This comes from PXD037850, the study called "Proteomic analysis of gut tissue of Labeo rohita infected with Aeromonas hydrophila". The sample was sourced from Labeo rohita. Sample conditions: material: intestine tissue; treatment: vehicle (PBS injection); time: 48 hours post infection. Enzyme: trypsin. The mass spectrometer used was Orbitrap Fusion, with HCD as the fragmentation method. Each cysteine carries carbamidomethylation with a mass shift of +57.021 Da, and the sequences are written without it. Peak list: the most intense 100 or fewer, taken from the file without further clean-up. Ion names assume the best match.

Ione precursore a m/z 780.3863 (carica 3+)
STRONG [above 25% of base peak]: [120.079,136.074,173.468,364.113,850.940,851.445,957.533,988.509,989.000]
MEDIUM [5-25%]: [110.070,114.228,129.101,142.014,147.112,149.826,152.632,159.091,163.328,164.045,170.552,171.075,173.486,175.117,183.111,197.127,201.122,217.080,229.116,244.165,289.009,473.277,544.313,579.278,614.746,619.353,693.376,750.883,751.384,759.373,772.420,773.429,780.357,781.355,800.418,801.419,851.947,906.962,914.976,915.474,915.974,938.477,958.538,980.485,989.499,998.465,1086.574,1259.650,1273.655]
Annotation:
y15^2 M+1: 851.45
y15^2: 850.94
imm(F): 120.08
y9: 957.53
b3: 364.11
y17^2: 988.51
TV internal: 201.12
y16^2 M+1: 915.47
b2: 217.08
y7: 772.42
y16^2: 914.98
y13^2 M+1: 751.38
y10: 1086.57
imm(W): 159.09
y5: 544.31
y4: 473.28
y15^2 M+2: 851.95
y16^2 M+2: 915.97
y14^2: 800.42
y7 M+1: 773.43
y13^2: 750.88
DL internal: 229.12
y12^2: 693.38
y9 M+1: 958.54
y1: 175.12
TV-18 internal: 183.11
Interpretation: TDM(+15.99)FQTVDLWEGKDLAAVQR
How sure: 0.99
PTMs: oxidation on M3
Elemental formula: C102H159N27O34S
Precursor mass error: +4.6 ppm
Matched intensity: 54%
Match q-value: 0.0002
Observed mass: 2338.137 Da